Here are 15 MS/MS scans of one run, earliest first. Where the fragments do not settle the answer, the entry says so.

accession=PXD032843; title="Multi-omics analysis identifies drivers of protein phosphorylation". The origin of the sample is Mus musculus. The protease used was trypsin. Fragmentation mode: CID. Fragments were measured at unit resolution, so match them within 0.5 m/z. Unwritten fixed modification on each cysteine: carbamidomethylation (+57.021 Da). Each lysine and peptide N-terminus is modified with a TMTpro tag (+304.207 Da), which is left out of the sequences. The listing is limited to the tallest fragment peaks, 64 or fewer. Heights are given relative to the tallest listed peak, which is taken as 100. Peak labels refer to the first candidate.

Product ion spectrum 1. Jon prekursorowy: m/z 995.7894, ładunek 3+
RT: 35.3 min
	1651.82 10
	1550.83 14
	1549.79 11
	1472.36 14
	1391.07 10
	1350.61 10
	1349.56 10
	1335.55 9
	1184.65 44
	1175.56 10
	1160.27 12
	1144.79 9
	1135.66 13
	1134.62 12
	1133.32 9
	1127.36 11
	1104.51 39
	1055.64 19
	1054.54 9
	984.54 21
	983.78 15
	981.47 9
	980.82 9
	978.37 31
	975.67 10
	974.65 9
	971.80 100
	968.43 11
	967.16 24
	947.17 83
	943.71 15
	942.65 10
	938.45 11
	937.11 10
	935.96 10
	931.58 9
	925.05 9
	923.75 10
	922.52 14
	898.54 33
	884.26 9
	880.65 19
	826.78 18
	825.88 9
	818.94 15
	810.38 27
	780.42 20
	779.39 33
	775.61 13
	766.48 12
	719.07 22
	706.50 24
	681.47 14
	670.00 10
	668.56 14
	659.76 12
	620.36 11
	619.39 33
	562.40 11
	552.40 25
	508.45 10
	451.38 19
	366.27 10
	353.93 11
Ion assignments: y1 = 451.38 | y2 = 552.40 | b3 = 619.39 | b3 13C = 620.36 | y10-H3PO4++ = 670.00 | y3 = 681.47 | y10++ or b10++ = 719.07 | b11-H2O++ or y11-H2O++ = 766.48 | y11++ or b11++ = 775.61 | b4 = 779.39 | b4 13C = 780.42 | y4 = 810.38 | y12++ = 818.94 | b12++ = 825.88 | y5-NH3 = 922.52 | y16++ = 1055.64 | y9 = 1335.55 | b9 = 1349.56 | b9 13C = 1350.61 | b11 or y11 = 1549.79
Suggested sequence: NTVCPEQSESLTGDS(+79.97)GEEETK
Estimated confidence: strong
Intensity explained: 30%
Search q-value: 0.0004

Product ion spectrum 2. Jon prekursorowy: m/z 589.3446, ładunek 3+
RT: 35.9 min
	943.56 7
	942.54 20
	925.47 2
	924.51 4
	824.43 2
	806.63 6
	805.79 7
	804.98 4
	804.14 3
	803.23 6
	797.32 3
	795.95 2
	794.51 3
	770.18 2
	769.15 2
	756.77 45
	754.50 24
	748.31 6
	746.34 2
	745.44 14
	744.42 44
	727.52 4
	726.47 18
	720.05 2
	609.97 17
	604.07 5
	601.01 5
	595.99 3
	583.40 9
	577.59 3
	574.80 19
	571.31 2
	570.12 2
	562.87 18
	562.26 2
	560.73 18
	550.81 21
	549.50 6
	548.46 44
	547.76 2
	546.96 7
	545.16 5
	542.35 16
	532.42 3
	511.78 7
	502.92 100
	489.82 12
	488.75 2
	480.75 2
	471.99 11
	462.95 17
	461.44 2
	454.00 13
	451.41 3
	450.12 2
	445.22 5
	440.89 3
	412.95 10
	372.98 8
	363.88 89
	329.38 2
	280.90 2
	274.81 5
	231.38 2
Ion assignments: b4-H3PO4++ = 363.88 | b4++ = 412.95 | y1 = 451.41 | b6-H3PO4++ or y6-H2O++ = 462.95 | y6++ = 471.99 | b6-H2O++ = 502.92 | a2 = 532.42 | b2-H2O = 542.35 | y2 = 548.46 | y2 13C = 549.50 | b7++ or b8-H3PO4++ = 560.73 | precursor-H2O+++ = 583.40 | y8++ = 604.07 | b8++ = 609.97 | b4-H3PO4 or y4-H2O = 726.47 | y4 = 744.42 | y4 13C = 745.44 | b4 = 824.43 | y6 = 942.54 | y6 13C = 943.56
Suggested sequence: RVPS(+79.97)PTPVPK
Estimated confidence: very strong
Intensity explained: 61%
Organism: Mus musculus

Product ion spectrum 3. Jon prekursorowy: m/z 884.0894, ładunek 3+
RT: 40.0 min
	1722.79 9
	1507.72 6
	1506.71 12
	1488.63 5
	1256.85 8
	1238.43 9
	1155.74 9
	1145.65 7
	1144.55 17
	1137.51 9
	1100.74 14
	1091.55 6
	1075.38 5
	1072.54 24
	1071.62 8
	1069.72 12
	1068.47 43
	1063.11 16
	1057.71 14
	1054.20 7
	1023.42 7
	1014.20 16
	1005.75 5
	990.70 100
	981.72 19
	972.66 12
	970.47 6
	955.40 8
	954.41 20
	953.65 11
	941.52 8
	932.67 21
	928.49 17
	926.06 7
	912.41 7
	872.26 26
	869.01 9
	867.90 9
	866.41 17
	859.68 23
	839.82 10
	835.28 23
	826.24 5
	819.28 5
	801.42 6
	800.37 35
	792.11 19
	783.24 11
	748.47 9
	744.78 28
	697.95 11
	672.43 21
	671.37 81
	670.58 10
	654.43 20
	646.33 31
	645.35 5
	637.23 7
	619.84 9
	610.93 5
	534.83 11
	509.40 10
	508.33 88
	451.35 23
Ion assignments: y1 = 451.35 | y2 = 508.33 | y2 13C = 509.40 | b7++ = 534.83 | b9-H2O++ = 619.84 | b4-H3PO4 = 646.33 | y8++ or y3-NH3 = 654.43 | y3 = 671.37 | y9++ = 697.95 | b11-H2O++ = 744.78 | y10++ or b12-H3PO4++ = 748.47 | y11++ = 792.11 | y4 = 800.37 | y4 13C = 801.42 | b14++ = 926.06 | y5 = 928.49 | b15-H3PO4++ = 941.52 | y14++ = 954.41 | b7-H3PO4 = 970.47 | b15++ = 990.70 | b16-H3PO4++ = 1023.42 | b16-H2O++ = 1063.11 | b7 = 1068.47 | b17-H2O++ = 1091.55 | b17++ = 1100.74 | b8-H2O = 1137.51 | y7 = 1144.55 | y7 13C = 1145.65 | b11-H2O = 1488.63 | b11 = 1506.71 | b11 13C = 1507.72 | b13 = 1722.79
Suggested sequence: GS(+79.97)SQPNLSTSYSEQEYGK
Estimated confidence: weak
Lower-ranked matches: GSS(+79.97)QPNLSTSYSEQEYGK (weak)
Organism: Mus musculus

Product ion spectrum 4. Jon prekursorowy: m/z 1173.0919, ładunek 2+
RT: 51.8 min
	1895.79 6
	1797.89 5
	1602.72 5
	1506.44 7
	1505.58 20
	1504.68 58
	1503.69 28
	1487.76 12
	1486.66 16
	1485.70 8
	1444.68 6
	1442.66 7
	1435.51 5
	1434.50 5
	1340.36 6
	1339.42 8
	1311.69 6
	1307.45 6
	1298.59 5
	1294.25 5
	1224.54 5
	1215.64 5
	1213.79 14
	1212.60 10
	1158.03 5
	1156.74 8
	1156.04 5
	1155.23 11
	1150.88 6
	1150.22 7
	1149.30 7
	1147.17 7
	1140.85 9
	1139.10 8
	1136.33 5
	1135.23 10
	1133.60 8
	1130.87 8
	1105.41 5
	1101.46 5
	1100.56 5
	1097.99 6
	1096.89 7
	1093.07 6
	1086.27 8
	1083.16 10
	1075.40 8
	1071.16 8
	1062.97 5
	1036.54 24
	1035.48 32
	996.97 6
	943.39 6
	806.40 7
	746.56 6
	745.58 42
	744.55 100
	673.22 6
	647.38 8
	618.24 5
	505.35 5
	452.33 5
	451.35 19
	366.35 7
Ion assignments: y1 = 451.35 | y1 13C = 452.33 | b2 = 505.35 | b3 = 618.24 | y4 = 744.55 | y4 13C = 745.58 | b5 = 806.40 | b7 = 1035.48 | b7 13C = 1036.54 | b8-NH3 = 1105.41 | y9-H3PO4 = 1212.60 | b11 = 1434.50 | b11 13C = 1435.51 | b12-H3PO4 = 1503.69
Suggested sequence: AELGMNDSPSQS(+79.97)PPVK
Estimated confidence: strong
Lower-ranked matches: AELGMNDS(+79.97)PSQSPPVK (very weak)
Intensity explained: 41%
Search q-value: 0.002

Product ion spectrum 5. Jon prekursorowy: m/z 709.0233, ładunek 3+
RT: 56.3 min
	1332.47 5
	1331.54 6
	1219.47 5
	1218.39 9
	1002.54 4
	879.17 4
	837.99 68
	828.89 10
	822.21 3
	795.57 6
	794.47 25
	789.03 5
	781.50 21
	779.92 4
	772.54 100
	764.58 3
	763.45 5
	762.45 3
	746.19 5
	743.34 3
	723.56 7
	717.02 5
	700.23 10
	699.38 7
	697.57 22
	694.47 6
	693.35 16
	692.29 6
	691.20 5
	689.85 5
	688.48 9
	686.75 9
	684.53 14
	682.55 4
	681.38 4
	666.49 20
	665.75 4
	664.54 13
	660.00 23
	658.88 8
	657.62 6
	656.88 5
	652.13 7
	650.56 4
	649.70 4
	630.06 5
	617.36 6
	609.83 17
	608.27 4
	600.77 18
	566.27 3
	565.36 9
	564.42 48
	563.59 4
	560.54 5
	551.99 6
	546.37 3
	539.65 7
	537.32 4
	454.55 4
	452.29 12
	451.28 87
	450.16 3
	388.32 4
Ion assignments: y1 = 451.28 | y1 13C = 452.29 | y2-H2O = 546.37 | y2 = 564.42 | y2 13C = 565.36 | b9-H2O++ = 600.77 | b9++ = 609.83 | b10-H3PO4++ = 617.36 | b10++ = 666.49 | b5-H3PO4 = 692.29 | y3 = 693.35 | y3 13C = 694.47 | b12-H2O++ = 772.54 | b12++ = 781.50 | b13-H3PO4++ = 789.03 | y4 = 794.47 | b13-H2O++ = 828.89 | b13++ = 837.99 | b9 = 1218.39 | b9 13C = 1219.47 | b10 = 1331.54 | b10 13C = 1332.47
Suggested sequence: SGSSS(+79.97)PDSEITELK
Estimated confidence: weak
Lower-ranked matches: SGSS(+79.97)SPDSEITELK (very weak); SGSSSPDS(+79.97)EITELK (very weak); SGS(+79.97)SSPDSEITELK (very weak)
Organism: Mus musculus

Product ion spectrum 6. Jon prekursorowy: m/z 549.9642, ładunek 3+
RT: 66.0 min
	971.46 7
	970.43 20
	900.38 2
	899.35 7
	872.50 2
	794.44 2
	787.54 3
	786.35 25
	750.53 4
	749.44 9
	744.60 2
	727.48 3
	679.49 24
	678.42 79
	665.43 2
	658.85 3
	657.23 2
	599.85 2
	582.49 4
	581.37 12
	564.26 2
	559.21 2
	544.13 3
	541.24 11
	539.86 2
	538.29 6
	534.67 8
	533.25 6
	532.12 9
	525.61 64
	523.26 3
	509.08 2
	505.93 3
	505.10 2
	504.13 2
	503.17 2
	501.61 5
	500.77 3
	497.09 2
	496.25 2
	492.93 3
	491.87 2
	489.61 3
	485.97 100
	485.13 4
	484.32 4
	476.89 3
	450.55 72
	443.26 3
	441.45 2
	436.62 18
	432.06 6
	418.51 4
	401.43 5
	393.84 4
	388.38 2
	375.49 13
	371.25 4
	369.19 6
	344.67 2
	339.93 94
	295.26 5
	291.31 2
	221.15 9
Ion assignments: y6++ = 339.93 | y3 = 371.25 | y7++ = 375.49 | b6-H3PO4++ = 436.62 | y4 = 484.32 | b6++ = 485.97 | y9++ = 496.25 | b7-H2O++ = 525.61 | y10++ = 532.12 | b7++ = 534.67 | y5 = 581.37 | y5 13C = 582.49 | b3 = 657.23 | y6 = 678.42 | y6 13C = 679.49 | y7 = 749.44 | y7 13C = 750.53 | b4 = 786.35 | b4 13C = 787.54 | b6-H3PO4 = 872.50 | b5 = 899.35 | b5 13C = 900.38 | b6 = 970.43 | b6 13C = 971.46
Suggested sequence: NS(+79.97)AEIAPPLPVR
Estimated confidence: very strong
Intensity explained: 71%
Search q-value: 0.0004
Organism: Mus musculus

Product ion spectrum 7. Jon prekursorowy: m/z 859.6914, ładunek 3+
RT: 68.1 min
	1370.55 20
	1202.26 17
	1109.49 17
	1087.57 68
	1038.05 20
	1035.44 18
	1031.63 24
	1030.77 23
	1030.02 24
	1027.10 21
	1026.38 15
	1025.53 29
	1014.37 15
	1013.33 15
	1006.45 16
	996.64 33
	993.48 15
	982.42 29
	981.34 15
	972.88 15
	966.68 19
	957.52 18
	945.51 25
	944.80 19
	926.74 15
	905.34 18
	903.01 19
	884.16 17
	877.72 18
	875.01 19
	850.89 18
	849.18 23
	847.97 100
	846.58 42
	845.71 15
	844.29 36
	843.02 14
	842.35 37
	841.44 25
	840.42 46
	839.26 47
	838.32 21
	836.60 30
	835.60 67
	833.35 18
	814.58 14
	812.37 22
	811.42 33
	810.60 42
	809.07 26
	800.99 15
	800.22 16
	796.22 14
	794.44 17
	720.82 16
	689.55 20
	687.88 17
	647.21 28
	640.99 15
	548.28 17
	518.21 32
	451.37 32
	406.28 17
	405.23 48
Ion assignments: y3 = 405.23 | y3 13C = 406.28 | y4 = 518.21 | y5 = 647.21 | y6 = 810.60 | b12-H3PO4++ = 835.60 | b5 = 839.26 | y14++ = 905.34 | b14-H3PO4++ = 981.34 | b6 = 1025.53 | b6 13C = 1026.38 | b14++ or y17-H3PO4++ = 1030.77 | b15-H3PO4++ = 1038.05 | y9-H3PO4 = 1109.49 | b17++ = 1202.26 | b9 = 1370.55
Suggested sequence: NTFTAWSEEDS(+79.97)DYEIDDR
Estimated confidence: moderate
Lower-ranked matches: NTFTAWS(+79.97)EEDSDYEIDDR (very weak)
Organism: Mus musculus

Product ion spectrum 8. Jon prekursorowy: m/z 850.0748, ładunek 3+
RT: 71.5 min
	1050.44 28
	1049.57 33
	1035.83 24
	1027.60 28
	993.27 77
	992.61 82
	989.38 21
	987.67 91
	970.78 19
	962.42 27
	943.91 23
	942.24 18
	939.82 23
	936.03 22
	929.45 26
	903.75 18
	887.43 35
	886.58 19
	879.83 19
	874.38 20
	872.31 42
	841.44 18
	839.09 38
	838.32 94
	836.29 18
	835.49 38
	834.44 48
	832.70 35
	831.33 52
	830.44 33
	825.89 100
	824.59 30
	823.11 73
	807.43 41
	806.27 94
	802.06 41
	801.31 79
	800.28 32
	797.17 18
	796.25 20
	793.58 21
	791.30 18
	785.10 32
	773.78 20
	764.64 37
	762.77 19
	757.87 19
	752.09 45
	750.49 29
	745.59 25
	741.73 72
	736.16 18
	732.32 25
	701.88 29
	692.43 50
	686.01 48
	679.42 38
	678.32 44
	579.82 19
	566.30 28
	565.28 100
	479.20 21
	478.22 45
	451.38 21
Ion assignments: y4 = 478.22 | y5 = 565.28 | y5 13C = 566.30 | y6 = 678.32 | b10++ = 686.01 | y14-H3PO4++ or b4 = 732.32 | b11++ = 750.49 | y7 = 806.27 | y7 13C = 807.43 | y15++ = 838.32 | b15++ = 936.03 | y9 = 962.42 | b7 = 987.67 | b16++ = 992.61 | y10 = 1049.57
Suggested sequence: DLAQAALS(+79.97)DTESGVQLSSSER
Estimated confidence: moderate
Lower-ranked matches: DLAQAALSDT(+79.97)ESGVQLSSSER (very weak); DLAQAALSDTES(+79.97)GVQLSSSER (very weak)
Organism: Mus musculus

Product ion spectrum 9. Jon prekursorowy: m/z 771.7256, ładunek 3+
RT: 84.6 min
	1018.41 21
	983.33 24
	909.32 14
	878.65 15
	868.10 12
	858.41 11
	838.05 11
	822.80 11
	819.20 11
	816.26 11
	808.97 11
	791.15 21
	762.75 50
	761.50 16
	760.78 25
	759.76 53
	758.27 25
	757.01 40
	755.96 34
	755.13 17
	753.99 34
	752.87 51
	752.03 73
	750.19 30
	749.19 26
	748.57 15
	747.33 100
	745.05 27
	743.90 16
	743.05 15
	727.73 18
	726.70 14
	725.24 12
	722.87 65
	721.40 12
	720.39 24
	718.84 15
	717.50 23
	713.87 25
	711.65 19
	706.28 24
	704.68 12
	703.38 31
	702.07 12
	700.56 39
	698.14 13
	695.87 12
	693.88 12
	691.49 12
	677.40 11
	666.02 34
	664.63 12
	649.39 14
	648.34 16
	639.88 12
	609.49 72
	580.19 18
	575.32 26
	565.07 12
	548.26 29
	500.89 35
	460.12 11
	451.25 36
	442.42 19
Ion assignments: y4 = 460.12 | y5 = 575.32 | b9++ = 609.49 | y11++ = 648.34 | b10++ = 666.02 | y12++ = 698.14 | b11-H3PO4++ = 700.56 | y6 = 703.38 | b12-H3PO4++ = 757.01 | y7 = 816.26 | b14-H3PO4++ = 878.65 | y8 = 983.33
Suggested sequence: SPLETSVQAIS(+79.97)LQDGDLR
Estimated confidence: weak
Lower-ranked matches: S(+79.97)PLETSVQAISLQDGDLR (very weak); SPLETS(+79.97)VQAISLQDGDLR (very weak)
Organism: Mus musculus

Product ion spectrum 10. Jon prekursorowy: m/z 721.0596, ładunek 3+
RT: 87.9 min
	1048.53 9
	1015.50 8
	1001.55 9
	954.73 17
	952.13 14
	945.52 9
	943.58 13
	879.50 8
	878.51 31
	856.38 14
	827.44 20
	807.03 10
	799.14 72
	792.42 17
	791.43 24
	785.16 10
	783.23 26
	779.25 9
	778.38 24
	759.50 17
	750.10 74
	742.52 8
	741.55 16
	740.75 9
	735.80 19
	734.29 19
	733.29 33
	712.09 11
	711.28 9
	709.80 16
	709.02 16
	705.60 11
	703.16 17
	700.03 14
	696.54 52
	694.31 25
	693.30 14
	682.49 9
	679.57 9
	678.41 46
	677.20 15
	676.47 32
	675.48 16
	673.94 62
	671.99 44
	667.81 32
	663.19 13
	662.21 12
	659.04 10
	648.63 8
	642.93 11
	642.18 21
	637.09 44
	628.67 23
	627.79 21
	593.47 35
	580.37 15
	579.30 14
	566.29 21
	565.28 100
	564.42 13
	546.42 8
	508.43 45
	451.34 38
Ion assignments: y1 = 451.34 | y2 or y7++ = 508.43 | b3-H3PO4 = 546.42 | y3 = 565.28 | y3 13C = 566.29 | b8-H3PO4++ = 593.47 | b9-H3PO4++ = 637.09 | b8++ = 642.18 | y4 = 678.41 | y4 13C = 679.57 | b4-H3PO4 or b10-H3PO4++ = 693.30 | b11-H3PO4++ = 750.10 | y11++ = 759.50 | b12-H3PO4++ = 778.38 | y5 or b4 = 791.43 | b11++ = 799.14 | b13-H3PO4++ = 807.03 | b12++ = 827.44 | y6 = 878.51 | y6 13C = 879.50 | b7-H3PO4 = 1048.53
Suggested sequence: ATS(+79.97)FQNLHSLLGGK
Estimated confidence: moderate
Lower-ranked matches: AT(+79.97)SFQNLHSLLGGK (very weak)
Organism: Mus musculus

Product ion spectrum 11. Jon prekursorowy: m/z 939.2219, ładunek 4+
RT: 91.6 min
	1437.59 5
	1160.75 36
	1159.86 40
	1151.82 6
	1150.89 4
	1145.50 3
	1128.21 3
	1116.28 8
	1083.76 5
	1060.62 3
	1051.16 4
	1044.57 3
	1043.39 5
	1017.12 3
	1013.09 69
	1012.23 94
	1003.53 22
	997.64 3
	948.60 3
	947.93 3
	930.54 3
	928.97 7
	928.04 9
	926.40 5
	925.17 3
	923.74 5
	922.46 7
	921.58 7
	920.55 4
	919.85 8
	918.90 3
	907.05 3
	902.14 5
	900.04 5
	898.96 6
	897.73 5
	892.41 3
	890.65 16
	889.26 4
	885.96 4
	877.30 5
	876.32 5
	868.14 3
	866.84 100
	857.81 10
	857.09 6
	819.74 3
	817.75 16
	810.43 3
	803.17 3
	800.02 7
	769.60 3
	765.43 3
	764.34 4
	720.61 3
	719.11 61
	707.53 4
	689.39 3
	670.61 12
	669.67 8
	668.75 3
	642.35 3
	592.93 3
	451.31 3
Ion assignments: y11-H3PO4++ = 592.93 | y12++ = 670.61 | y13++ = 719.11 | y14-H3PO4++ = 720.61 | b5 = 764.34 | y16-H3PO4++ or y15++ = 817.75 | y16-H2O++ or y16-NH3++ = 857.81 | y16++ = 866.84 | y7 = 876.32 | y17++ = 930.54 | b17++ = 1012.23 | y8 = 1043.39 | y8 13C = 1044.57 | b20++ = 1159.86
Suggested sequence: AFAAVPTVHPPENSATQPPTPGPAAS(+79.97)PEQLSFR
Estimated confidence: strong
Lower-ranked matches: AFAAVPTVHPPENSATQPPTPGPAASPEQLS(+79.97)FR (very weak)
Intensity explained: 51%
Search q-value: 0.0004
Organism: Mus musculus

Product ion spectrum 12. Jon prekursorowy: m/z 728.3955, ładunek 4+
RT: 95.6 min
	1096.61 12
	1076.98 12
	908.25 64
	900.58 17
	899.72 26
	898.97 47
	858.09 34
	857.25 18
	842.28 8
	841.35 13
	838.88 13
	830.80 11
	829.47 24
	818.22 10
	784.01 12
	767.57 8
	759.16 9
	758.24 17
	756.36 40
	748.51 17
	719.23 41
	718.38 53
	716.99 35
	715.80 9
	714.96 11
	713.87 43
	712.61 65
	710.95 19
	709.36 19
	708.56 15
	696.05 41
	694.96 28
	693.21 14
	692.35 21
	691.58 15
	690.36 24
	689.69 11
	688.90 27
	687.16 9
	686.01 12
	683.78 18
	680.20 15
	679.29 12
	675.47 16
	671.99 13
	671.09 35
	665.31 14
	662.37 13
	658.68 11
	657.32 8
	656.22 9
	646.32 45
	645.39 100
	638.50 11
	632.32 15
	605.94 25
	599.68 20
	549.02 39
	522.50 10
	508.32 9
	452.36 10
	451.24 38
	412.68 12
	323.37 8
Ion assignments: y5++ = 323.37 | y10++ = 549.02 | y11++ = 599.68 | y5 = 645.39 | y5 13C = 646.32 | b8-H3PO4++ = 708.56 | b7++ = 713.87 | y6 = 758.24 | y6 13C = 759.16 | y7 = 829.47 | b11-H2O++ = 898.97 | b11++ = 908.25 | b15++ = 1076.98 | y10 = 1096.61
Suggested sequence: SKPS(+79.97)PQLSAETPVAALPEFPR
Estimated confidence: strong
Intensity explained: 32%
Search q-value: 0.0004
Organism: Mus musculus

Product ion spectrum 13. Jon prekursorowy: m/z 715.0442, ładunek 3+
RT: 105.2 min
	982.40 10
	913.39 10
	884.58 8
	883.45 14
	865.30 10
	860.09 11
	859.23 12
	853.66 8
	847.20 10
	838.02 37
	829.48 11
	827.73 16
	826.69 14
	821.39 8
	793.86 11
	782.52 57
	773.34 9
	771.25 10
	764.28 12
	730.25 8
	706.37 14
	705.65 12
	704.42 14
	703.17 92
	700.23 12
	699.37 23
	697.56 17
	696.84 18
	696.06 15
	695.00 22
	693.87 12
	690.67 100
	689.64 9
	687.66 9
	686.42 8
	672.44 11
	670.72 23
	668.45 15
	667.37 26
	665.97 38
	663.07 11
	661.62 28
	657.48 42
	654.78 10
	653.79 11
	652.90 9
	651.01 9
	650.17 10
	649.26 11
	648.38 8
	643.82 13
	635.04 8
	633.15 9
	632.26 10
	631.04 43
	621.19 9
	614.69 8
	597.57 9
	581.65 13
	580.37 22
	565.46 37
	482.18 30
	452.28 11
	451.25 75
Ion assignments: y1 = 451.25 | y1 13C = 452.28 | b7-H2O++ = 565.46 | y2 = 580.37 | b8++ = 631.04 | y3 = 667.37 | y3 13C = 668.45 | y9++ or b9-H2O++ = 672.44 | b3 = 686.42 | b11++ or y4 = 782.52 | b12-H2O++ = 838.02 | y5 = 883.45 | y5 13C = 884.58 | b5 = 913.39
Suggested sequence: SLT(+79.97)NLSFLTDSEK
Estimated confidence: weak
Lower-ranked matches: S(+79.97)LTNLSFLTDSEK (weak); SLTNLS(+79.97)FLTDSEK (very weak)
Organism: Mus musculus

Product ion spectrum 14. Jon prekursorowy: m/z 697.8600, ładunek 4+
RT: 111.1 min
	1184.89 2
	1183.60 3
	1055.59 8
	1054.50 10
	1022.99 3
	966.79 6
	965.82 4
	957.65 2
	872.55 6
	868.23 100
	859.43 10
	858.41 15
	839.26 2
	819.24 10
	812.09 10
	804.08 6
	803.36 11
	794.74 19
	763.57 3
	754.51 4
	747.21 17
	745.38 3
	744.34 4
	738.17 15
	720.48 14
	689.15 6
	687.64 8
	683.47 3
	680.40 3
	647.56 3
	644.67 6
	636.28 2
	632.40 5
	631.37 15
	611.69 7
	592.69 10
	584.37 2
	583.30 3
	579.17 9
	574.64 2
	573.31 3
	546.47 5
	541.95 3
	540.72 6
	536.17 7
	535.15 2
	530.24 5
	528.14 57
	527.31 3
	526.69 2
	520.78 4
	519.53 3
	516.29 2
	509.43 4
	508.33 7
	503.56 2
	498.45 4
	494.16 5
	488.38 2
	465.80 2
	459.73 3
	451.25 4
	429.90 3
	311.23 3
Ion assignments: a2 = 451.25 | y4 = 516.29 | y9++ = 528.14 | y10++ = 592.69 | y5 = 631.37 | y5 13C = 632.40 | y6 = 744.34 | b11++ or y13-H2O++ = 747.21 | b12-H3PO4++ = 754.51 | b12-H2O++ or b12-NH3++ = 794.74 | b12++ = 803.36 | b13-H3PO4++ = 819.24 | y7 = 858.41 | y7 13C = 859.43 | b13++ = 868.23 | b16++ = 1022.99 | y9 = 1054.50 | y9 13C = 1055.59 | y10 = 1183.60
Suggested sequence: SSS(+79.97)APNVHINTIEPVNIDDLIR
Estimated confidence: very weak
Lower-ranked matches: SSSAPNVHINT(+79.97)IEPVNIDDLIR (very weak); SS(+79.97)SAPNVHINTIEPVNIDDLIR (very weak); S(+79.97)SSAPNVHINTIEPVNIDDLIR (very weak)
Organism: Mus musculus

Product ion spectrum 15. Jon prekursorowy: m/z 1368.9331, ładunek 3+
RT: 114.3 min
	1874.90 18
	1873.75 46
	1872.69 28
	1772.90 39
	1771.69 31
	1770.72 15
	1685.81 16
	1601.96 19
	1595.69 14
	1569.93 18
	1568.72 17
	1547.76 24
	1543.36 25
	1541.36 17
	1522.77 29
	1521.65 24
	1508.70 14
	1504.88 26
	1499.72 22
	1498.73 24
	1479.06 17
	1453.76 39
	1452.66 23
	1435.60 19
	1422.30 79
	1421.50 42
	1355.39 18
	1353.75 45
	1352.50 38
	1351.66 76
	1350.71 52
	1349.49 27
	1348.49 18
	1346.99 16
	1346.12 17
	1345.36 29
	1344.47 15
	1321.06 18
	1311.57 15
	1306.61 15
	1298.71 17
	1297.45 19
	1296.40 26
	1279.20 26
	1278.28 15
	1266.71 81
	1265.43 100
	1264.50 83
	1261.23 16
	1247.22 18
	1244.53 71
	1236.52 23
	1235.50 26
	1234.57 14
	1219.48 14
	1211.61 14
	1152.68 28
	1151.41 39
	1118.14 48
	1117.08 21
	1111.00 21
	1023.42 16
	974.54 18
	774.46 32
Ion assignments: y6 = 774.46 | y8 = 974.54 | y19++ = 1117.08 | b17++ = 1118.14 | b7 = 1151.41 | b19++ = 1211.61 | y10 = 1235.50 | y10 13C = 1236.52 | b8 = 1264.50 | y11 = 1350.71 | b9 = 1351.66 | b9 13C = 1352.50 | y25++ = 1421.50 | b23++ or b10-NH3 = 1435.60 | b10 = 1452.66 | b11-H3PO4 = 1521.65 | b11-H3PO4 13C = 1522.77 | y13 = 1568.72 | y15 = 1770.72 | b14 = 1872.69
Suggested sequence: SQEDEEEISTS(+79.97)PGVSEFVSDAFDTCSLNQEDLR
Estimated confidence: moderate
Lower-ranked matches: SQEDEEEISTSPGVS(+79.97)EFVSDAFDTCSLNQEDLR (very weak)
Organism: Mus musculus